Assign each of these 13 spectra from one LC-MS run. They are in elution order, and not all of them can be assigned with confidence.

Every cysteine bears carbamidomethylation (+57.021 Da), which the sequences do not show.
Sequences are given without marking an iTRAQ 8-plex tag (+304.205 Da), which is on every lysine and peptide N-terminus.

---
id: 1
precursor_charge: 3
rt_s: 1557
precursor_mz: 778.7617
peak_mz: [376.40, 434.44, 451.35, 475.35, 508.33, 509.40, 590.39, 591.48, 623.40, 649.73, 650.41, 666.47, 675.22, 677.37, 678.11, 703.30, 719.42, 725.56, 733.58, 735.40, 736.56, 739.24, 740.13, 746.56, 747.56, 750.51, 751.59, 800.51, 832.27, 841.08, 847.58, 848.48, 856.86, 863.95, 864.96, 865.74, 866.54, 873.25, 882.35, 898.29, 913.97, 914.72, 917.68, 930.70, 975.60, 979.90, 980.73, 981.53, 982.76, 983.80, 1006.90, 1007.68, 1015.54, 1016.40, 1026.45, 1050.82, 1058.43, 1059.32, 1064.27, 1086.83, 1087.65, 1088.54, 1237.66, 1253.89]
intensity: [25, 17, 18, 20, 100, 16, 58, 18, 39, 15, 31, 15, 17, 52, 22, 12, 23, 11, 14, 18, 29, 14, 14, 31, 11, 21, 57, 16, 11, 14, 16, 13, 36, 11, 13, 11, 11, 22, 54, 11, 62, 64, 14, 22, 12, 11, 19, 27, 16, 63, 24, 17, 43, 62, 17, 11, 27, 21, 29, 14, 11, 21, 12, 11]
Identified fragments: y2 508.33, b11(2+) 913.97, b3 590.39, y3 623.40, b10(2+) 856.86, y4 736.56, b1 376.40, b4 719.42, y11(2+) 930.70, y7(2+) 678.11, y10(2+) 873.25, b2 475.35, b3+i 591.48, b8(2+) or y8(2+) 735.40, y1 451.35, b10-H2O(2+) or y5-H2O 847.58, y2+i 509.40, y6(2+) 649.73
Candidate sequences:
#1 AVDEM(ox)NGKELN(deam)GK: 85%
#2 AVDEM(ox)N(deam)GKELNGK: 15%
Modifications: oxidation on M5 and deamidation on N11
Matched intensity: 35%
Bond coverage: 10 of 12

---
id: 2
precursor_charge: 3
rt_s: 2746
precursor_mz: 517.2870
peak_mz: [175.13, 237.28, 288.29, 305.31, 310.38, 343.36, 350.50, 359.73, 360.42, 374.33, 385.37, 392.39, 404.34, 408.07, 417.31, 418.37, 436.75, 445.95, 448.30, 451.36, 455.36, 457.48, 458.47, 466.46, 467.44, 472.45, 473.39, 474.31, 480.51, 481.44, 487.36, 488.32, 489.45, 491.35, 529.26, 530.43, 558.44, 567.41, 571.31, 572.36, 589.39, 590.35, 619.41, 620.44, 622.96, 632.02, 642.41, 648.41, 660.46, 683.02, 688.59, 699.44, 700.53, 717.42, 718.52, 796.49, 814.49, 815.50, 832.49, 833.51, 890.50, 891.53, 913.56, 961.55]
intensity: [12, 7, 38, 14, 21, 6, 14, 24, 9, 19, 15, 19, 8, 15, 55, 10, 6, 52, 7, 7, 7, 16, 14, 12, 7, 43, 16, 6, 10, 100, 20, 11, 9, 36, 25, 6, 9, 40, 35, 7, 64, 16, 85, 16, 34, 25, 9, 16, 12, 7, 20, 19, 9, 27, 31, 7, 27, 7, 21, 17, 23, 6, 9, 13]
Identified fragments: b7(2+) 481.44, b3 619.41, y5 589.39, y3 417.31, b6(2+) 445.95, b7-H2O(2+) 472.45, b9(2+) 567.41, y2 288.29, b2 491.35, b10-H2O(2+) 622.96, b4 718.52, y7 717.42, y8-H2O 814.49, b10(2+) 632.02, b6 890.50, y8 832.49, b11(2+) 688.59, y7-H2O 699.44, b1 392.39, y5+i 590.35, b3+i 620.44, y9-H2O(2+) 457.48, b7 961.55, y9(2+) 466.46, y6 660.46, y1 175.13, y3+i 418.37, y9-H2O 913.56, b9-H2O(2+) 558.44, y6-H2O 642.41, b6+i 891.53, b6-H2O(2+) 436.75
Candidate sequences:
#1 SVQVN(deam)GAATELR: 99%
Modifications: deamidation on N5
Matched intensity: 69%
Bond coverage: 10 of 11
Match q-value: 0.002

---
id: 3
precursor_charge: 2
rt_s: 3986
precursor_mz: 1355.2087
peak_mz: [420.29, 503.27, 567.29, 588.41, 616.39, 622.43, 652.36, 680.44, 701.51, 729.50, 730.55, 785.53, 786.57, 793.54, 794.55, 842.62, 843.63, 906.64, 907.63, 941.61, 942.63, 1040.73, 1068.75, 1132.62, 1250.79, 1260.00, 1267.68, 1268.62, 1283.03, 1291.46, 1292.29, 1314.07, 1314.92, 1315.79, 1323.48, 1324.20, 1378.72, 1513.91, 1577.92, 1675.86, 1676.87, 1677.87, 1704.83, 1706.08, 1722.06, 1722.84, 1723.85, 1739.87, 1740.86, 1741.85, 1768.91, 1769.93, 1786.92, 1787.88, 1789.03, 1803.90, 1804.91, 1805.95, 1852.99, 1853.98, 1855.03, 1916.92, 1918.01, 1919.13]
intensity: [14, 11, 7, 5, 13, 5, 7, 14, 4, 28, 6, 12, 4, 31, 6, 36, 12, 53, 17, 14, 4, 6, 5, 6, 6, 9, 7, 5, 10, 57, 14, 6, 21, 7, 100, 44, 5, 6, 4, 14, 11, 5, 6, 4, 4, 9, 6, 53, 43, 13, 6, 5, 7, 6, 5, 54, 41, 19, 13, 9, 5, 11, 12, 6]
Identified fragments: y14 1803.90, b5 906.64, y14+i 1804.91, b4 793.54, b5+i 907.63, b1 420.29, y6 941.61, b3 680.44, y15+i 1918.01, y4 785.53, y15 1916.92, a8 1267.68, a3 652.36, b2 567.29, y14-NH3 1786.92, b4+i 794.55, b13 1768.91, b7 1132.62, y7 1040.73, y14-NH3+i 1787.88, y3 622.43, b13+i 1769.93, y6+i 942.63, y4+i 786.57, y12 1577.92
Candidate sequences:
#1 DM(ox)IILPEM(diox)VGSMVGVYNGK: 80%
#2 DM(ox)IILPEMVGSM(diox)VGVYNGK: 10%

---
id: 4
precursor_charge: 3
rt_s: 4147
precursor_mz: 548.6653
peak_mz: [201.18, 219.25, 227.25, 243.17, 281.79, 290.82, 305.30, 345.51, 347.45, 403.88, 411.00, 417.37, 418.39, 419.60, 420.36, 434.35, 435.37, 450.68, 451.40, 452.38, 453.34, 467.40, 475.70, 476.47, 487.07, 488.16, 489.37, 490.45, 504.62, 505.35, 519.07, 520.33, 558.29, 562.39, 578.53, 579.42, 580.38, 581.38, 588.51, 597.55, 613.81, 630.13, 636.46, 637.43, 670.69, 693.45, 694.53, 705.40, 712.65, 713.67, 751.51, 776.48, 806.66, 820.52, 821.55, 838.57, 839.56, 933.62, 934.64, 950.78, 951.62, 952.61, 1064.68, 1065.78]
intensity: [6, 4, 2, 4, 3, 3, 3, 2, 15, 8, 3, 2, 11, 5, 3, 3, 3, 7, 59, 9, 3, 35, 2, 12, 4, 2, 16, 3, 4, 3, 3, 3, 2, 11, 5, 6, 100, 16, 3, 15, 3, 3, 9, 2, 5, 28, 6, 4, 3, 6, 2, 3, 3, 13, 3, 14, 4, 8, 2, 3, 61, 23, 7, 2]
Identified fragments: y2 580.38, b6 951.62, y1 451.40, b6-H2O(2+) 467.40, y3 693.45, b6+i 952.61, b2 489.37, y2+i 581.38, b8(2+) 597.55, y3(2+) 347.45, b5 838.57, b5-H2O 820.52, b6(2+) 476.47, y2-H2O 562.39, b1 418.39, b3 636.46, y1+i 452.38, b6-H2O 933.62, y4(2+) 403.88, b7 1064.68, y3+i 694.53, y7(2+) 578.53, b5+i 839.56, b5-H2O+i 821.55, y4 806.66, y1-NH3 434.35, b2+i 490.45, y8(2+) 613.81, b4 751.51, b6-H2O+i 934.64, b7+i 1065.78, b3+i 637.43
Candidate sequences:
#1 LAFN(deam)SLLEK: 98%
Modifications: deamidation on N4
Matched intensity: 82%
Bond coverage: 8 of 8
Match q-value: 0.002

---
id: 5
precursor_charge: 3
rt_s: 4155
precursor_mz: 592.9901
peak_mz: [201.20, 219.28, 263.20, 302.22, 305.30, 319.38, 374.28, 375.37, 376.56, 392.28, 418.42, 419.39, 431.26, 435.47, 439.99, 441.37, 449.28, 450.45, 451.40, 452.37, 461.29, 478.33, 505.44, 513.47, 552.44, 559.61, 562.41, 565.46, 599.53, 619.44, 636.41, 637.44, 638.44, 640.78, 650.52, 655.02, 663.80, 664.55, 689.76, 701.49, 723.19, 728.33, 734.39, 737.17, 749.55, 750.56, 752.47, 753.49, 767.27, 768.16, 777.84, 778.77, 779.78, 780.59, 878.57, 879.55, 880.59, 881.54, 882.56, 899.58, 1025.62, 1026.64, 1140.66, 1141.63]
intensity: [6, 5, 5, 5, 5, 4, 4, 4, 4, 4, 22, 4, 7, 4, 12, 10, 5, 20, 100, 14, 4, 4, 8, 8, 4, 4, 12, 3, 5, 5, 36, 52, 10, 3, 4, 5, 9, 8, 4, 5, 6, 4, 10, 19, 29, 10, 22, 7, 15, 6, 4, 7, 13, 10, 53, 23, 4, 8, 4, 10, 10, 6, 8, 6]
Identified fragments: y1 451.40, b4 878.57, y3 637.44, b2 636.41, b3 749.55, b4+i 879.55, y4 752.47, b1 418.42, y5(2+) 450.45, y1+i 452.37, b4(2+) 439.99, b5 1025.62, y5-H2O(2+) 441.37, y3+i 638.44, b3+i 750.56, y5 899.58, b8(2+) 663.80, b6 1140.66, b5(2+) 513.47, y5-H2O 881.54, y4+i 753.49, b5+i 1026.64, b8-H2O(2+) 655.02, b7(2+) 599.53, b1+i 419.39
Candidate sequences:
#1 LW(diox)IEFDGEK: 90%
Modifications: dioxidation on W2
Matched intensity: 67%
Bond coverage: 8 of 8
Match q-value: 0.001

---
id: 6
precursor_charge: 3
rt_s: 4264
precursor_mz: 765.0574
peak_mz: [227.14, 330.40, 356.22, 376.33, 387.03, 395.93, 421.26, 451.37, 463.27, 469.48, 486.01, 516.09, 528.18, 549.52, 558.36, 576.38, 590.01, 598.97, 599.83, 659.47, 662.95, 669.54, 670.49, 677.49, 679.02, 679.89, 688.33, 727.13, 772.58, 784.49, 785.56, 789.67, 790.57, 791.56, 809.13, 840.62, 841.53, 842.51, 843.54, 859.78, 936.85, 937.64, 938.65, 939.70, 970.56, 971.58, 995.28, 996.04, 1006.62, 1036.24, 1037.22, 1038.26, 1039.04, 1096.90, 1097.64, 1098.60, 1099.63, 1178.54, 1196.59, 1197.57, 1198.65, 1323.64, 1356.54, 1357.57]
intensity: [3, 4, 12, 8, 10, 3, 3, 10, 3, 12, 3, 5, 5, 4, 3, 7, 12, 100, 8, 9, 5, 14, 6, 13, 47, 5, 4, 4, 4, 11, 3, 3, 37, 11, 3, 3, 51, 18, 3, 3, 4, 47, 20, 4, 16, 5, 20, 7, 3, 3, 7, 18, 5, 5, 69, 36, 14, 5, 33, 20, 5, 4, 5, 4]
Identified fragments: y7(2+) 598.97, b7 1097.64, y4 841.53, b6 937.64, y8(2+) 679.02, b5 790.57, b7+i 1098.60, y7 1196.59, b6+i 938.65, y7+i 1197.57, y4+i 842.51, y5 970.56, y2 669.54, y6 1099.63, b4 677.49, b6(2+) 469.48, y7-H2O(2+) 590.01, y3 784.49, b5+i 791.56, y1 451.37, b4-H2O 659.47, b1 376.33, b3 576.38, y2+i 670.49, y5+i 971.58, y8 1356.54, b7(2+) 549.52, b5-H2O 772.58, y8+i 1357.57, b10(2+) 727.13, b9 1323.64, y10(2+) 809.13, b2 463.27, y3+i 785.56, b3-H2O 558.36, y5(2+) 486.01, y4(2+) 421.26
Candidate sequences:
#1 ASLTLFCPEEGDW(diox)K: 90%
Modifications: dioxidation on W13
Matched intensity: 81%
Bond coverage: 13 of 13
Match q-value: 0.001

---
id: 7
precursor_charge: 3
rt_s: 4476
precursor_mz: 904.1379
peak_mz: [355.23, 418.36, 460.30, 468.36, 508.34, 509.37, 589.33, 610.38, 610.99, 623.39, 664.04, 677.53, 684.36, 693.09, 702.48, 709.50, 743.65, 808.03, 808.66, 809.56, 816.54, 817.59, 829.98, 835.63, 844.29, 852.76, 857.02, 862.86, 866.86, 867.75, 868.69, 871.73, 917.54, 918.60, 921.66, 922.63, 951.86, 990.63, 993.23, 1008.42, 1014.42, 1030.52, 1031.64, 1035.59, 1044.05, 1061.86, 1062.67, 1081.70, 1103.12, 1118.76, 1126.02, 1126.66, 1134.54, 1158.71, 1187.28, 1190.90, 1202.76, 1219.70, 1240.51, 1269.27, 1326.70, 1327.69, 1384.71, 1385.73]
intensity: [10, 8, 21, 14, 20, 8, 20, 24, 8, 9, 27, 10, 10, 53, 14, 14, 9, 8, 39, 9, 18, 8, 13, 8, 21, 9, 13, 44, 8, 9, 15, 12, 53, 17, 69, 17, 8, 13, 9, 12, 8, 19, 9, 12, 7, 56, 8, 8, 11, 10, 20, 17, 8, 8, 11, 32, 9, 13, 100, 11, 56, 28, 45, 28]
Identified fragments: no ion series assigned
Candidate sequences: unidentified

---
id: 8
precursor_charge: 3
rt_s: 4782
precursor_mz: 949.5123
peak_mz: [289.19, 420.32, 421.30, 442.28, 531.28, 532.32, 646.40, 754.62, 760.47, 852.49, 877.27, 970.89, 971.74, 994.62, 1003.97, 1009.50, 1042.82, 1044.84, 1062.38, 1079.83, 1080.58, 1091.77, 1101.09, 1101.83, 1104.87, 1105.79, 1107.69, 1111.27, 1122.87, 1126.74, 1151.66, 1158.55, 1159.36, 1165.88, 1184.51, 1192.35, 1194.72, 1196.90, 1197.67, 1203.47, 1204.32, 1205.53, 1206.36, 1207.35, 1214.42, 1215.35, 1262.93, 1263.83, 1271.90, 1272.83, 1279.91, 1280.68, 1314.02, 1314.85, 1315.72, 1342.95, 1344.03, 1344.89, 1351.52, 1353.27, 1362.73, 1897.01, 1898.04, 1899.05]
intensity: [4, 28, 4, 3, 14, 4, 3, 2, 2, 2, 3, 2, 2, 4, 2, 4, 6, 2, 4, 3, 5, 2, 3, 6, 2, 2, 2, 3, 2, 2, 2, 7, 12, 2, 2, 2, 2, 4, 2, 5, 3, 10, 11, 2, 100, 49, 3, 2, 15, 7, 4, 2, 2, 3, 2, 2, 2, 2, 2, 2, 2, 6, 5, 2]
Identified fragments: no ion series assigned
Candidate sequences: none found

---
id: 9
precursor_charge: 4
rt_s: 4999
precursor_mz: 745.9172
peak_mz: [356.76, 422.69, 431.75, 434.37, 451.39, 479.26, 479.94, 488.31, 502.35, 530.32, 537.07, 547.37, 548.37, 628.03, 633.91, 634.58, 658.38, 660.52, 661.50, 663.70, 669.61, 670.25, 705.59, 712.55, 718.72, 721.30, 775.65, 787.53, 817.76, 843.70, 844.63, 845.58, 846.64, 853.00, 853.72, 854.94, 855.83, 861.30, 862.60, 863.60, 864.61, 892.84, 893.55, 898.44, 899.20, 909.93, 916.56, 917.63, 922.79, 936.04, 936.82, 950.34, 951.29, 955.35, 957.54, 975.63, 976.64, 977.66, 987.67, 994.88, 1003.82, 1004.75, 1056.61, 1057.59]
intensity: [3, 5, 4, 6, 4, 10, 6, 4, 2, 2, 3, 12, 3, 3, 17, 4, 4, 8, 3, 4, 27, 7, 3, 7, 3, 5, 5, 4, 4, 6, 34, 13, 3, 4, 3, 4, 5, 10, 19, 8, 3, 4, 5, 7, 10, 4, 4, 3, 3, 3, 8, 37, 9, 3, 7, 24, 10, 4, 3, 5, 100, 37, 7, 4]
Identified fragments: y14(2+) 1003.82, b5-H2O 844.63, y14(3+) 669.61, b6 975.63, b5 862.60, b5-H2O+i 845.58, b2 547.37, b6+i 976.64, b10(2+) 861.30, b3 660.52, b5+i 863.60, b1 434.37, b4 775.65, y6 787.53, y5 658.38, y7 916.56, b3+i 661.50, b2+i 548.37, y8 987.67, y4 530.32
Candidate sequences:
#1 ELLDSLP(ox)LSKLCAEEQELLR: 45%
#2 other: 55%

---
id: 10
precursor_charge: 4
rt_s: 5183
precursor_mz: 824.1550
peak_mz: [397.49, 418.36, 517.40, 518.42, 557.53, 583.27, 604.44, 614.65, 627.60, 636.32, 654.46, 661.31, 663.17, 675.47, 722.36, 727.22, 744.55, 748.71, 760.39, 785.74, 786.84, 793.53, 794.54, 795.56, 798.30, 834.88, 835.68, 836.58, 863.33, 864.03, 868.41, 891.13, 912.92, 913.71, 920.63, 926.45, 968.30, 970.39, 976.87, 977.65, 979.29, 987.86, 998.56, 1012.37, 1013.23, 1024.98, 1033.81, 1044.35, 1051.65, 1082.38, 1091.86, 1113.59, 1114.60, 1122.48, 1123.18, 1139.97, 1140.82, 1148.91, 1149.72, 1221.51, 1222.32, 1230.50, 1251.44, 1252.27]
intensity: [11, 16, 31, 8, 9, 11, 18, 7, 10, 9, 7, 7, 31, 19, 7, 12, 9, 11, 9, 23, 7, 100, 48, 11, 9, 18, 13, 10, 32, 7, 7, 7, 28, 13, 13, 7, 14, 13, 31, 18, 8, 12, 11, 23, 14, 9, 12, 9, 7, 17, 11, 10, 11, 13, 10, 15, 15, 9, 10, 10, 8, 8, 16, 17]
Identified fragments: y6 793.53, y6+i 794.54, y13(2+) 863.33, b2 517.40, y15(2+) 976.87, y16(2+) 1012.37, b12(2+) 785.74, b4 675.47, b3 604.44, b19(2+) 1251.44, b1 418.36, y6(2+) 397.49, y4 583.27, b6 998.56, b7 1113.59, y19(2+) 1148.91, b16(2+) 1044.35, b2+i 518.42, y23(3+) 926.45, y8 1051.65
Candidate sequences:
#1 LVSACYDGTAQVW(diox)DALREEPLFNFR: 85%
#2 other: 15%
Modifications: dioxidation on W13
Matched intensity: 46%
Bond coverage: 13 of 24
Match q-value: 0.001

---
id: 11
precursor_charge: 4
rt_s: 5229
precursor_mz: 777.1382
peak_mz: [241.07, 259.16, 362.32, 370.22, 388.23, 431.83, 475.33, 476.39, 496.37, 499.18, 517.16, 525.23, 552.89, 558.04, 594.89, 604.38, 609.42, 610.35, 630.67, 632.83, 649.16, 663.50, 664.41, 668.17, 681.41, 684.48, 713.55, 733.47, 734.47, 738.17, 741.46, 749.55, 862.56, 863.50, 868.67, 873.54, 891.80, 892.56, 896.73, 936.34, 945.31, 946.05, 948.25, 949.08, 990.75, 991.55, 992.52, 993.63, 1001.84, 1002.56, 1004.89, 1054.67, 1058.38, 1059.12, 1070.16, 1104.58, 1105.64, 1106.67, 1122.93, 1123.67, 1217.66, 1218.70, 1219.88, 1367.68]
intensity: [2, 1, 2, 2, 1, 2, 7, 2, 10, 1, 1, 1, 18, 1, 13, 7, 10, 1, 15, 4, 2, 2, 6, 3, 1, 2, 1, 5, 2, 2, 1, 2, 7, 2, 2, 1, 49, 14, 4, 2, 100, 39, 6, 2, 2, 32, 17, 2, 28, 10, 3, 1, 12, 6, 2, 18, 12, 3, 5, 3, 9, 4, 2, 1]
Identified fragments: y16(2+) 945.31, b6 991.55, y17(2+) 1001.84, b7(2+) 552.89, b7 1104.58, b6+i 992.52, y16(3+) 630.67, b7+i 1105.64, y18(2+) 1058.38, b6(2+) 496.37, b8(2+) 609.42, b8 1217.66, b2 475.33, b3 604.38, b5 862.56, b4 733.47, b8+i 1218.70, y17(3+) 668.17, b5+i 863.50, b2+i 476.39, b4+i 734.47
Candidate sequences:
#1 GIEEEEILP(ox)GFILCDLNNLCHSGR: 20%
#2 GIEEEEILPGFILCDLNNLCH(ox)SGR: 15%
#3 other: 65%

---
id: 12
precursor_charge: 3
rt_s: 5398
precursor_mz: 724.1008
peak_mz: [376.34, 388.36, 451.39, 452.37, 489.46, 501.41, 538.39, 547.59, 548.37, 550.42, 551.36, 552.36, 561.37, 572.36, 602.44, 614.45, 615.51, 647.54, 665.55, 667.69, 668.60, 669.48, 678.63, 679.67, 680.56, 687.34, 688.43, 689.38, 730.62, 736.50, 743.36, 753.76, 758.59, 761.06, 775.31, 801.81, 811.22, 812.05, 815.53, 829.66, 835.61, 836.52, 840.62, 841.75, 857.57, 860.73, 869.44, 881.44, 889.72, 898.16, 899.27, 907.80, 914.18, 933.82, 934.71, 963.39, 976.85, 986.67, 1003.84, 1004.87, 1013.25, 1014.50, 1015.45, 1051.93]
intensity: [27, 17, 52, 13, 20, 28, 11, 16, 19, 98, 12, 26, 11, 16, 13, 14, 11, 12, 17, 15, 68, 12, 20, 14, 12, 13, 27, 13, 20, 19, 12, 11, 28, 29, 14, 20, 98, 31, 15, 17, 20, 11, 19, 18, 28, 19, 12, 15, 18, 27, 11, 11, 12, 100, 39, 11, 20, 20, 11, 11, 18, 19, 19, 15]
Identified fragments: y2 or y7(2+) 550.42, b12(2+) 811.22, b9(2+) 668.60, y1 451.39, y13(2+) 898.16, b1 376.34, b4 730.62, b2 489.46, y6 986.67, y5 835.61, b13(2+) 860.73, y4 736.50, y3 665.55, b5 829.66, b3 602.44, y1+i 452.37, y5+i 836.52, b11(2+) 753.76
Candidate sequences:
#1 ALIQVLELEVADVK with a sodium ion in place of a proton (+21.982 Da); the site is not settled: 90%

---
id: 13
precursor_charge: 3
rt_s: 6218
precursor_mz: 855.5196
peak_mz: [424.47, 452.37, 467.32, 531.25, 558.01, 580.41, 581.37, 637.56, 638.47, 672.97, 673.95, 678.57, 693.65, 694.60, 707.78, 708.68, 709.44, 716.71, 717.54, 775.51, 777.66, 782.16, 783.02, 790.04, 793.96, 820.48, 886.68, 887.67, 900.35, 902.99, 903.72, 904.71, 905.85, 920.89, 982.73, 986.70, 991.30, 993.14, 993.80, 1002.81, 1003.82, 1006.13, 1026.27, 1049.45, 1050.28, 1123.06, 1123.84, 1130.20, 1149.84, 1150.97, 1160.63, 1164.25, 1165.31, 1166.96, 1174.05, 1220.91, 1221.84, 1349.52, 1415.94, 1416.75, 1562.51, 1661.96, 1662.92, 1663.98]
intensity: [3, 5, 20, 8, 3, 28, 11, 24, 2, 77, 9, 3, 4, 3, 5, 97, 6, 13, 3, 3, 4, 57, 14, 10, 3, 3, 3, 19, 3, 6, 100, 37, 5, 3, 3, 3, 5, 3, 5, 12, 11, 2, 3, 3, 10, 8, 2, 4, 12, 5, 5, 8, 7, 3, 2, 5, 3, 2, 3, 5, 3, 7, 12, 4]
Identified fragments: no ion series assigned
Candidate sequences: not identified

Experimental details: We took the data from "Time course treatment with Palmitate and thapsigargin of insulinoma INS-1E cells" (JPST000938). The material is from Rattus rattus. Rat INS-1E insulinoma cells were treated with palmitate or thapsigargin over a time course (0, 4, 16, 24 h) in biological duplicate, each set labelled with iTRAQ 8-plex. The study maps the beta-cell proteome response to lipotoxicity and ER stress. The sample: material: INS-1E insulinoma cells; strain: INS-1E. Protease for the digest: trypsin. Fragmentation by CID; spectra measured on LTQ Orbitrap Velos. Fragment m/z values are accurate only to about 0.5.